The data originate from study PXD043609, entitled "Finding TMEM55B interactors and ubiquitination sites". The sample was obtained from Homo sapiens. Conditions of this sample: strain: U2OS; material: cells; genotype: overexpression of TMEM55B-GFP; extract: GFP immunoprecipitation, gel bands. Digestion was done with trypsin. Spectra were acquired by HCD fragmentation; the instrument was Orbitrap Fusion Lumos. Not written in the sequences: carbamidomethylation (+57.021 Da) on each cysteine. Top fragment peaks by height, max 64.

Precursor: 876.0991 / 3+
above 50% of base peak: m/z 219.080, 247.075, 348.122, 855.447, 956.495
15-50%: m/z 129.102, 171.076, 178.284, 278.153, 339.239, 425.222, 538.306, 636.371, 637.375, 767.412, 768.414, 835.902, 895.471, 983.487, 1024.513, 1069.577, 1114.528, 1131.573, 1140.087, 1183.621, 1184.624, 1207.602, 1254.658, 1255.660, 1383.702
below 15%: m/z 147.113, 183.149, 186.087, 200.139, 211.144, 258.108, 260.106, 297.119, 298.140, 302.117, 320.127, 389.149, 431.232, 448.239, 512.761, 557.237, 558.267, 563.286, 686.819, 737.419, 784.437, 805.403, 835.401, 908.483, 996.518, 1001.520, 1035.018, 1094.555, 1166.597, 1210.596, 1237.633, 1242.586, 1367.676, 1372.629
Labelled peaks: [(129.10, "y1-H2O"), (147.11, "y1"), (183.15, "PL-CO internal"), (186.09, "AN internal"), (211.14, "PL internal"), (219.08, "a2"), (247.08, "b2"), (258.11, "QE internal"), (260.11, "MQ internal"), (278.15, "y2"), (298.14, "PAE internal"), (320.13, "a3"), (339.24, "PLK internal"), (348.12, "b3"), (389.15, "EMQ internal"), (425.22, "y3"), (431.23, "SMVL internal"), (538.31, "y4"), (557.24, "PAEMQ internal"), (636.37, "PLKPAE internal"), (637.38, "y5"), (768.41, "y6"), (835.40, "b15++"), (835.90, "b15++ iso1"), (855.45, "y7"), (956.50, "y8"), (983.49, "b9"), (1069.58, "y9"), (1114.53, "b10"), (1166.60, "y10-NH3"), (1183.62, "y10"), (1184.62, "y10 iso1"), (1237.63, "y11-NH3"), (1242.59, "b11"), (1254.66, "y11"), (1255.66, "y11 iso1"), (1383.70, "y12")]
Likeliest peptide: DMTPLKPAEMQEANLTSMVLFMK isolated at M+1
ID confidence: 90%
Theoretical neutral mass: 2624.2722 Da
Intensity explained: 75%
Observed mass: 2625.275 Da (M+1 peak)
Residues whose order the peaks leave open: D1-M2, P4-E9